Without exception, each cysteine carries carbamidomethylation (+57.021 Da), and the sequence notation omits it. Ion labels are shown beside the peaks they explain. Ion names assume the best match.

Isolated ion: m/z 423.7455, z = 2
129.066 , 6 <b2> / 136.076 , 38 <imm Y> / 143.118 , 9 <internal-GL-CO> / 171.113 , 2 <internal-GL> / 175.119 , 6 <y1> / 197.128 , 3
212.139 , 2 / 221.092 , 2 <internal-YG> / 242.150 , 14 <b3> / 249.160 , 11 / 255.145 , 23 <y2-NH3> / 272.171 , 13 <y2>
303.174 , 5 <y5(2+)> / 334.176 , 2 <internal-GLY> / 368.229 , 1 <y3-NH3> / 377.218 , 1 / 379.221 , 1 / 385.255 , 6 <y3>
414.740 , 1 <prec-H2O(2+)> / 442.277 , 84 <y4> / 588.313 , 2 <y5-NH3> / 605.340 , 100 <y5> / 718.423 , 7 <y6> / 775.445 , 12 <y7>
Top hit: AGLYGLPR
How sure: 0.99
PTMs: none
Matched intensity: 95%
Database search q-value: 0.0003
From protein: Fatty acid synthase (FASN, P49327)
Residues: 42-49
Species: Homo sapiens
Observed mass: 845.476 Da
Residues whose order the peaks leave open: none

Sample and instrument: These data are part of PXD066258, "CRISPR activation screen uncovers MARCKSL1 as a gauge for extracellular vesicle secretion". Sample source (organism): Homo sapiens. Cleavage enzyme: trypsin. Fragmented by HCD.